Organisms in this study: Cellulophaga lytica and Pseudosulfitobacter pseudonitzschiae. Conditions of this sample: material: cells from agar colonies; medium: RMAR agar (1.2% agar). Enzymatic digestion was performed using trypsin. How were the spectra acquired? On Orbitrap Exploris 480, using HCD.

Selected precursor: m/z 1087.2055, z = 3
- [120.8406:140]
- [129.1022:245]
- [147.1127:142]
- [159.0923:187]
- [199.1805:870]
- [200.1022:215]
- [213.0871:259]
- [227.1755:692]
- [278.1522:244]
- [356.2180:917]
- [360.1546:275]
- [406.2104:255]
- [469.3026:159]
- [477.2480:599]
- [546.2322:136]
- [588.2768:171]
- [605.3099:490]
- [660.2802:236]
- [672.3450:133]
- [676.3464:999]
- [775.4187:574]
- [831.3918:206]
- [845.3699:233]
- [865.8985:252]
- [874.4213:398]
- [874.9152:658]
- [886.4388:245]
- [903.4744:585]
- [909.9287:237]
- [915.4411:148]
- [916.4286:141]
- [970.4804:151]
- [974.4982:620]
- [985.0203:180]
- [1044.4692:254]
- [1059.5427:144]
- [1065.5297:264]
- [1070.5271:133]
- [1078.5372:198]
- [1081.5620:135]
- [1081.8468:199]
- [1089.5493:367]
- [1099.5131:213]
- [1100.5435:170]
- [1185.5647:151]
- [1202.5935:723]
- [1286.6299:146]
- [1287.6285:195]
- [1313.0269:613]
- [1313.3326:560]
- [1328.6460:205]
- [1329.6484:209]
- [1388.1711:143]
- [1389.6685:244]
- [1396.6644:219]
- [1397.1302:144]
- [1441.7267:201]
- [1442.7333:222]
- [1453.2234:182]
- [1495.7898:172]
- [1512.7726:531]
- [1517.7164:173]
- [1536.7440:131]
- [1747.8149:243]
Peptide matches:
* LIEIENEEEKTLAPDFWNNAQVAQAQMK (prob. 99%)
PTMs: none
Formula: C143H223N37O48S
Calculated monoisotopic mass: 3258.5867 Da
Matched intensity: 69%
Backbone bonds with an ion: 18 of 27
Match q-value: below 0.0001
Organism: Cellulophaga lytica
Neutral mass: 3258.595 Da
Matched peaks: 676.3464 is y6; 356.2180 is b3; 199.1805 is a2; 1202.5935 is y11; 227.1755 is b2; 874.9152 is y15++ isotope; 974.4982 is y9; 477.2480 is y4; 903.4744 is y8; 775.4187 is y7; 1512.7726 is b13; 605.3099 is y5; 874.4213 is y15++; 360.1546 is PDF internal; 213.0871 is PD internal; 406.2104 is y3; 865.8985 is y15-NH3++; 886.4388 is y8-NH3; 129.1022 is y1-H2O; 278.1522 is y2; 1747.8149 is y15; 909.9287 is y16++; 660.2802 is PDFWN internal; 1442.7333 is b12 isotope; 200.1022 is AQ internal; 1099.5131 is b9; 1329.6484 is b11 isotope; 1328.6460 is b11; 1441.7267 is b12; 159.0923 is immonium W; 588.2768 is y5-NH3; 469.3026 is b4; 1185.5647 is y11-NH3; 970.4804 is b8; 147.1127 is y1; 546.2322 is PDFW internal